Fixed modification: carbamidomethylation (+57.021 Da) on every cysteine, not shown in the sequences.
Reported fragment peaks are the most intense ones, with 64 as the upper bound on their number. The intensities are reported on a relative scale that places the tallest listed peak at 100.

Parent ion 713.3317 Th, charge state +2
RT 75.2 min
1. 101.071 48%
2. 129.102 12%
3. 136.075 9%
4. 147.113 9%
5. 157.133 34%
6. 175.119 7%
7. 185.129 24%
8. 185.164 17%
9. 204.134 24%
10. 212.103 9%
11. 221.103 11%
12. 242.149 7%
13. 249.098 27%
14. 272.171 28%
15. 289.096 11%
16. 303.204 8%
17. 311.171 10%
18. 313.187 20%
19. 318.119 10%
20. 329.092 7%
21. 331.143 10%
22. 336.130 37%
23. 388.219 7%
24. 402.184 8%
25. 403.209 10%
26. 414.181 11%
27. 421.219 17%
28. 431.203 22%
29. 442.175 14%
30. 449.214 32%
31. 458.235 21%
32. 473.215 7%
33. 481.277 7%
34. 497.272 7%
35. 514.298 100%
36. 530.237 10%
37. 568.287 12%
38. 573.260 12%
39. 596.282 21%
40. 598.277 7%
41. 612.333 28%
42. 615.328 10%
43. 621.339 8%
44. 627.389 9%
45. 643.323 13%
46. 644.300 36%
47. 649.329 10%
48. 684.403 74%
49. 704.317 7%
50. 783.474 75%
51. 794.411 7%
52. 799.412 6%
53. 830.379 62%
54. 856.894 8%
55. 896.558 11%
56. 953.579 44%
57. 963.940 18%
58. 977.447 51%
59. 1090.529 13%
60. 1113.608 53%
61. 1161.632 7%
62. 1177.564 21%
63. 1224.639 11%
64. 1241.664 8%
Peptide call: (-17.03)-QHSLFWADGEPR
Estimated confidence: 0.99
Mods: cyclisation to pyroglutamate on the N-terminus
Calculated mass: 1424.6473 Da
Share of listed intensity explained: 38%
Species: Bacteroides intestinalis
Neutral mass: 1424.649 Da
Residues the ladder does not order: Q1-H2, G9-E10
Fragment ions:
y1+: 175.119
y2+: 272.171
y4+: 458.235
y5+: 573.260
y6+: 644.300
y7+: 830.379
y8+: 977.447
y9+: 1090.529
y10+: 1177.564
b2+: 249.098
b3+: 336.130
b4+: 449.214
b5+: 596.282
b3-H2O+: 318.119
b4-H2O+: 431.203
a2+: 221.103
a4+: 421.219
a5+: 568.287
Imm-Q: 101.071
Probably mixed in: ALQCGIVGLPNVGK, charge 2, m/z 713.40; its peaks: y1+ 147.113, b2+ 185.129, y2+ 204.134, y3+ 303.204, b3+ 313.187, b4+ 473.215, y5+ 514.298, b5+ 530.237, b6+ 643.323, y7+ 684.403, y8+ 783.474, b8+ 799.412, y9+ 896.558, y10+ 953.579, y11+ 1113.608, y12+ 1241.664

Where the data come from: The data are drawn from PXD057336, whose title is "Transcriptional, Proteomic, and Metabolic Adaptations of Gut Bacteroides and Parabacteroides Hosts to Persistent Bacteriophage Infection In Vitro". Peptides were generated by digestion with trypsin. Measured on Orbitrap Exploris 480 (HCD).